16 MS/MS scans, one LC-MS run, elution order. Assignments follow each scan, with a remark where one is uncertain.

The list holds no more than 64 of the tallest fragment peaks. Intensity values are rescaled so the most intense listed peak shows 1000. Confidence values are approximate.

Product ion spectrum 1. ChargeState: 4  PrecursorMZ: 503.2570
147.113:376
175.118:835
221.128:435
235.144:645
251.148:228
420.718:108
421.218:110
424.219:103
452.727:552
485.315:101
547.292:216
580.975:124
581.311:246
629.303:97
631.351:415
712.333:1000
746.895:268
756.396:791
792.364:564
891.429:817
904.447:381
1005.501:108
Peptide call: VYVRDGSNITGSEQEAKR as its M+1 isotope (confidence 90%)
Calculated mass: 2007.9974 Da | Residues whose order the peaks leave open: V1-N8, S12-E13, Q14-K17
Matched peaks:
m/z 175.12: y1
m/z 235.14: a2
m/z 251.15: b4-NH3++
m/z 424.22: y7++
m/z 452.73: y8++
m/z 631.35: y5
m/z 891.43: b8
m/z 904.45: y8
m/z 1005.50: y9

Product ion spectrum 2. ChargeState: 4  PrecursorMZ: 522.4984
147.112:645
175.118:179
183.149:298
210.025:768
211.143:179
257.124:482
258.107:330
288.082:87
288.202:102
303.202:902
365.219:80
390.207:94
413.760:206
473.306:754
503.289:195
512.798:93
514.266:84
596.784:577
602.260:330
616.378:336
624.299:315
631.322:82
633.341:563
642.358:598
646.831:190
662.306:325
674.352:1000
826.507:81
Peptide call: FKDDASEVRSGMEC[Carbamidomethyl]GIGVK as its M+2 isotope (confidence 85%)
Calculated mass: 2083.9667 Da | Residues whose order the peaks leave open: F1-E7, V8-G11, G15-I16, G17-V18
Matched peaks:
m/z 147.11: y1
m/z 303.20: y3
m/z 473.31: y5
m/z 596.78: b11++
m/z 633.34: y6
m/z 646.83: y12++
m/z 662.31: b12++

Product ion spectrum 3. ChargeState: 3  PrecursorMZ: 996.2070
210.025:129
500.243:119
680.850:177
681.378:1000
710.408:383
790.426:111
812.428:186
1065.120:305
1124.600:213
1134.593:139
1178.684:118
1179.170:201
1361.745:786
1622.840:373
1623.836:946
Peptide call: unidentified

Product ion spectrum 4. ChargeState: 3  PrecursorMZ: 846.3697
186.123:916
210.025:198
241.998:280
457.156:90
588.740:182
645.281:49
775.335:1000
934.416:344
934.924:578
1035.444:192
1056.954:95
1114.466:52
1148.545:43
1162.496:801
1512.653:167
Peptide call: no reliable match

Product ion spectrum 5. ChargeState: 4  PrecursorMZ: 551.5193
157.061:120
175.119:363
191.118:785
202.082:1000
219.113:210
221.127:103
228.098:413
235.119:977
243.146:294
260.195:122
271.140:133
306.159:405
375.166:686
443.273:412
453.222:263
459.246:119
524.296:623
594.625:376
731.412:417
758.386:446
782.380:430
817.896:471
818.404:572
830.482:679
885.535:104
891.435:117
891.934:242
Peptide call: SNAFFADEHC[Carbamidomethyl]HPQTLSVLK as its M+2 isotope (confidence 90%)
Calculated mass: 2200.0371 Da | Residues whose order the peaks leave open: S1-N2, A3-F4, D7-H11, P12-V17, L18-K19
Matched peaks:
m/z 202.08: b2
m/z 260.20: y2
m/z 443.27: y8++
m/z 594.63: y15+++
m/z 782.38: y13++
m/z 817.90: y14++
m/z 818.40: y14++ M+1
m/z 885.54: y8
m/z 891.44: y15++
m/z 891.93: y15++ M+1

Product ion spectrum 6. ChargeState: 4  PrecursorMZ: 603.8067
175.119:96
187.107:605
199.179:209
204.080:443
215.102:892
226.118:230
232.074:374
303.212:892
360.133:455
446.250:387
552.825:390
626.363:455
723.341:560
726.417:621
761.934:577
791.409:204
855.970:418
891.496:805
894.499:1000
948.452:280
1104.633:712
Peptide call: C[Carbamidomethyl]AQPARPEGDPQPLSYLLDKR as its M+1 isotope (confidence 60%); C[Carbamidomethyl]AQAPRPEGDPQPLSYLLDKR as its M+1 isotope (confidence 20%); C[Carbamidomethyl]AQPARPEGDPQ[Deamidated]PLSYLLDKR (confidence 5%)
Matched peaks for the leading candidate:
m/z 175.12: y1
m/z 204.08: a2
m/z 226.12: internal QP
m/z 232.07: b2
m/z 303.21: y2
m/z 360.13: b3
m/z 552.83: y9++
m/z 894.50: y7
m/z 1104.63: y9

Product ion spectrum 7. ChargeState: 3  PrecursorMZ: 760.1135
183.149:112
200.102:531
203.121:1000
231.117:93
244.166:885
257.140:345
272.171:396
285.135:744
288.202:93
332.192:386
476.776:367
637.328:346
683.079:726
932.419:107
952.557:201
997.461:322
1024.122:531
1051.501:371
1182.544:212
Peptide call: MVPLSIIKVDKTPEAVQAIPK as its M+1 isotope (confidence 60%)
Matched peaks:
m/z 203.12: a2
m/z 231.12: b2
m/z 244.17: y2
m/z 476.78: y9++
m/z 683.08: y19+++
m/z 952.56: y9
m/z 1024.12: y19++

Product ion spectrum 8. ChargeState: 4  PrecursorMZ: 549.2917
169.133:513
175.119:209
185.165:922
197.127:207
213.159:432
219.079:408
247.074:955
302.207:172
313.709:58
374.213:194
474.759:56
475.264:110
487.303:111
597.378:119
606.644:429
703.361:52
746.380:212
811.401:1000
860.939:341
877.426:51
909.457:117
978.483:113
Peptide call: VLYPVSEAIDKTMWEQKR as its M+1 isotope (confidence 99%)
Calculated mass: 2192.1300 Da | Residues whose order the peaks leave open: V1-L2, S6-E7, A8-K11, W14-K17
Matched peaks:
m/z 169.13: internal PV-CO
m/z 175.12: y1
m/z 185.17: a2
m/z 197.13: internal PV
m/z 213.16: b2
m/z 606.64: y15+++
m/z 703.36: y11++
m/z 746.38: y5
m/z 811.40: y13++
m/z 860.94: y14++
m/z 877.43: y6
m/z 909.46: y15++
m/z 978.48: y7

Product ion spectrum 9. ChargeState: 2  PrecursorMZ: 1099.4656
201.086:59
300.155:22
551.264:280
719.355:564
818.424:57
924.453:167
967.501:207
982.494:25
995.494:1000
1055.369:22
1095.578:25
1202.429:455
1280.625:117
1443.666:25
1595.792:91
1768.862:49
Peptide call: YTRFENLAPGMYNFDDDE as its M+1 isotope (confidence 60%)
Matched peaks:
m/z 551.26: b4-NH3
m/z 924.45: b7
m/z 967.50: a8
m/z 995.49: b8
m/z 1202.43: y10
m/z 1280.63: b11
m/z 1443.67: b12

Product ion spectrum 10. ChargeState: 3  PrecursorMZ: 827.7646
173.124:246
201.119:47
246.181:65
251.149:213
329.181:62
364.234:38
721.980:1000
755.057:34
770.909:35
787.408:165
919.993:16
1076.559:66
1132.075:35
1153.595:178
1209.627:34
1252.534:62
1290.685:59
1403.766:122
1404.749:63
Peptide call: TVQWQEQVSLKPYNTFGIDVK as its M+1 isotope (confidence 60%)
Matched peaks:
m/z 246.18: y2
m/z 329.18: b3
m/z 1076.56: y18++
m/z 1132.08: y19-NH3++
m/z 1153.60: y10

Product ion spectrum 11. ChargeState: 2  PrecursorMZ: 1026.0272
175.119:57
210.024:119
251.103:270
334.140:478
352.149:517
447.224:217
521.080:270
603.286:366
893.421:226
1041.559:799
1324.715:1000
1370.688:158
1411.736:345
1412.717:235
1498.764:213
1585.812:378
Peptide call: SYTISSSPSVPYSFSITVK as its M+1 isotope (confidence 85%); SYTISSSPSVPYSFSVTIK as its M+1 isotope (confidence 5%)
Another sequence also explains some of the peaks.
Calculated mass: 2049.0306 Da | Residues whose order the peaks leave open: S1-Y2, P8-V10, P11-K19
Matched peaks for the leading candidate:
m/z 251.10: b2
m/z 334.14: b3-H2O
m/z 352.15: b3
m/z 447.22: b4-H2O
m/z 1041.56: y9
m/z 1324.72: y12
m/z 1411.74: y13
m/z 1498.76: y14
m/z 1585.81: y15

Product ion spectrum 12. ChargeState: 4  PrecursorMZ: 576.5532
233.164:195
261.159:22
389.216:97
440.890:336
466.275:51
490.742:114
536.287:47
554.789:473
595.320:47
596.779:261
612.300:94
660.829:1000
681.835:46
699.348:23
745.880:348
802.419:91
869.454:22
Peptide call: FIQFYLGLPDERVEEYRK as its M+1 isotope (confidence 45%); FIQFYLGLPDERLDEYRK as its M+1 isotope (confidence 45%)
Another sequence also explains some of the peaks.
Matched peaks for the leading candidate:
m/z 233.16: a2
m/z 261.16: b2
m/z 389.22: b3
m/z 440.89: y10+++
m/z 466.28: y3
m/z 536.29: b4
m/z 554.79: y8++
m/z 595.32: y4
m/z 612.30: y9++
m/z 660.83: y10++
m/z 699.35: b5
m/z 745.88: y12++
m/z 802.42: y13++
m/z 869.45: b7

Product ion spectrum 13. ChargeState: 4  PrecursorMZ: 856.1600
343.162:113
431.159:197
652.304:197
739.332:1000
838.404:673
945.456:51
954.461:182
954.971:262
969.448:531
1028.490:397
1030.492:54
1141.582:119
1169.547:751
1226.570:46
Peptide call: FMSGNQYVKETLHATLSPSMDIMVSSNFER as its M+2 isotope (confidence 60%)
Matched peaks:
m/z 431.16: internal PSMD
m/z 652.30: y5
m/z 739.33: y6
m/z 838.40: y7
m/z 945.46: b17-H2O++
m/z 954.46: b17++
m/z 954.97: b17++ M+1
m/z 969.45: y8
m/z 1169.55: b21++

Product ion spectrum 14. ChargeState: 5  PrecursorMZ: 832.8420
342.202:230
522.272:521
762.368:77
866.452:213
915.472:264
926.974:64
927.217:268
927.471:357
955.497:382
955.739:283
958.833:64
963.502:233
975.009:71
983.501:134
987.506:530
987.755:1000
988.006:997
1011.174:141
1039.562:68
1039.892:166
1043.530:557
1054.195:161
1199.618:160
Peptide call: VLELANDKFQLGFSLAHDVIGGAAIDKHGVPLADETLER as its M+1 isotope (confidence 55%)
Matched peaks:
m/z 342.20: b3
m/z 522.27: y9++
m/z 762.37: y6
m/z 866.45: y25+++
m/z 963.50: y28+++
m/z 975.01: y19++
m/z 1039.56: b30+++
m/z 1039.89: b30+++ M+1
m/z 1043.53: y9
m/z 1199.62: y11

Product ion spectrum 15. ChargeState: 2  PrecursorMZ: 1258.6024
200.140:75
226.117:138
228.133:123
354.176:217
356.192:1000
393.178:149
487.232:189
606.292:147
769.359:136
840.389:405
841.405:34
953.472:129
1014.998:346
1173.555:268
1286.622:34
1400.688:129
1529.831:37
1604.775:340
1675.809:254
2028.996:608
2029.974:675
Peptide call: NLQMPQQAGFNLGYIAYNVMDK as its M+1 isotope (confidence 80%); NLQMPQ[Deamidated]QAGFNLGYIAYNVMDK (confidence 5%); NLQMPQQ[Deamidated]AGFNLGYIAYNVMDK (confidence 5%)
Matched peaks for the leading candidate:
m/z 200.14: a2
m/z 226.12: internal PQ
m/z 228.13: b2
m/z 354.18: internal PQQ
m/z 356.19: b3
m/z 393.18: y3
m/z 487.23: b4
m/z 606.29: y5
m/z 769.36: y6
m/z 840.39: b7
m/z 953.47: y8
m/z 1015.00: y18++
m/z 1173.56: y10
m/z 1286.62: y11
m/z 1400.69: y12
m/z 1604.78: y14
m/z 1675.81: b15
m/z 2029.00: y18

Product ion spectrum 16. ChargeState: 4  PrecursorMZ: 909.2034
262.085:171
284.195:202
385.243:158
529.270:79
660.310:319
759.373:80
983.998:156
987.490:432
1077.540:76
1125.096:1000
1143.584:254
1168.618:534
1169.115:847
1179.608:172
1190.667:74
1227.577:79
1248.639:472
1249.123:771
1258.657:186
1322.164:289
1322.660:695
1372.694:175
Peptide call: GILTC[Carbamidomethyl]IDNTFC[Carbamidomethyl]SPWNQRPITLGVDLVMHSASK as its M+3 isotope (confidence 85%)
Calculated mass: 3629.7793 Da | Residues whose order the peaks leave open: G1-L3, C5-N8, P13-L21, G22-V23, D24-L25, H28-K32
Matched peaks:
m/z 262.09: internal TC[Carbamidomethyl]
m/z 284.20: b3
m/z 385.24: b4
m/z 529.27: y5
m/z 660.31: y6
m/z 759.37: y7
m/z 987.49: y9
m/z 1125.10: y20++
m/z 1143.58: y11
m/z 1168.62: y21++
m/z 1169.12: y21++ M+1
m/z 1248.64: y22++
m/z 1322.16: y23++
m/z 1322.66: b23++
m/z 1372.69: y24++

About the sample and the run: The sample originates from Pseudomonas putida KT2440. Recorded for this sample: strain: PaW85 (KT2440 isogenic); material: whole cells; genotype: truA deletion; medium: M9 glucose + casamino acids; time: mid-log phase. The proteins were cleaved with trypsin. Tandem mass spectra were obtained on LTQ Orbitrap XL.